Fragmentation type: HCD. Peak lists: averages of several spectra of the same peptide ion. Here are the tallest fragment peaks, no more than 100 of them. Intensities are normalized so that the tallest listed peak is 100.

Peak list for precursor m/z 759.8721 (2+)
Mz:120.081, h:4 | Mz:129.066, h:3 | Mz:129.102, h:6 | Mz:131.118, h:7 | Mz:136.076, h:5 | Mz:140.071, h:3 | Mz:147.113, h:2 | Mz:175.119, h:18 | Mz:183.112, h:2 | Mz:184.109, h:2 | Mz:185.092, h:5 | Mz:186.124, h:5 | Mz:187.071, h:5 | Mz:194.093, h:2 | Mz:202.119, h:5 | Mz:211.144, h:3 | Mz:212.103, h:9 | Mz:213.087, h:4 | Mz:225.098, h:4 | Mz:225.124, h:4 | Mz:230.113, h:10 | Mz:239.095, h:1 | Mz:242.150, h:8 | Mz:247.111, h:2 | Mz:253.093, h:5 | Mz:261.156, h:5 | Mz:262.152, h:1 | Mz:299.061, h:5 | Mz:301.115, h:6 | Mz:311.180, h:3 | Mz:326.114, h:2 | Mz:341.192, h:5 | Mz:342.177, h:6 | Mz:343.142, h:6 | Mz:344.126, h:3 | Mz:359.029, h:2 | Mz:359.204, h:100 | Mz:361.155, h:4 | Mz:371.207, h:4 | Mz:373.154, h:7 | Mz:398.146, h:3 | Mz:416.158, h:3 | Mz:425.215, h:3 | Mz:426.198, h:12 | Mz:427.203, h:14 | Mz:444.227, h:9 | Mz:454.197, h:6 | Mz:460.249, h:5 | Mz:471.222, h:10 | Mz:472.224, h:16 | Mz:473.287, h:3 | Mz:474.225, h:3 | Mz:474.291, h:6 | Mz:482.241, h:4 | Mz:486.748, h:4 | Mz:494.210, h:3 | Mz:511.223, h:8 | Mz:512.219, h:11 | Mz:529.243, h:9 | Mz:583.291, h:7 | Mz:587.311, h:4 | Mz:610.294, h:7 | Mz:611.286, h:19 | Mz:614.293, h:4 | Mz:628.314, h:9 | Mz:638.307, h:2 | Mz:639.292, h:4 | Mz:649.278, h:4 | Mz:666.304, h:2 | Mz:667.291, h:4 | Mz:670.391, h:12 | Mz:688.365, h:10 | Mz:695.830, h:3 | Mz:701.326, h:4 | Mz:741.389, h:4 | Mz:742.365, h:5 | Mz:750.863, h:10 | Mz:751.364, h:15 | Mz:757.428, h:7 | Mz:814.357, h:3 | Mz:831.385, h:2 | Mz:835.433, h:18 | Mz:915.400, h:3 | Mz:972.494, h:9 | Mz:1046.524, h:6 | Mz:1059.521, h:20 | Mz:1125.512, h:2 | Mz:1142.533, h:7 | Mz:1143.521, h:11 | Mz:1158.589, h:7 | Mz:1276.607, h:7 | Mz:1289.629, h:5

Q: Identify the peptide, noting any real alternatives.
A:
* QTMVSHFTIDPSR - very high

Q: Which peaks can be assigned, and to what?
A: imm(F) (120.08) | y1 (175.12) | int. PS (185.09) | a2 (202.12) | b2-H2O (212.10) | b2-NH3 (213.09) | int. SH (225.10) | b2 (230.11) | y2 (262.15) | y3-H2O (341.19) | y3-NH3 (342.18) | b3-H2O (343.14) | b3-NH3 (344.13) | y3 (359.20) | b3 (361.16) | y4 (474.23) | y8++ (486.75) | b5-H2O (529.24) | y5 (587.31) | b6-H2O (666.30) | b6-NH3 (667.29) | y6 (688.37) | y12++ (695.83) | prec-H2O++ (750.86) | prec-NH3++ (751.36) | b7-NH3 (814.36) | b7 (831.39) | y7 (835.43) | b8-NH3 (915.40) | y8 (972.49) | y9 (1059.52) | b10-H2O (1142.53) | b10-NH3 (1143.52) | y10 (1158.59) | y11 (1289.63)

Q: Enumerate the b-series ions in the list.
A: b2, b3 and b7.

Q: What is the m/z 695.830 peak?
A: m/z 695.830 = y12++; the last 12 residues (TMVSHFTIDPSR), charge 2+.

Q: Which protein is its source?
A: Universal stress protein UP12 (uspG, P39177), residues 71 to 83.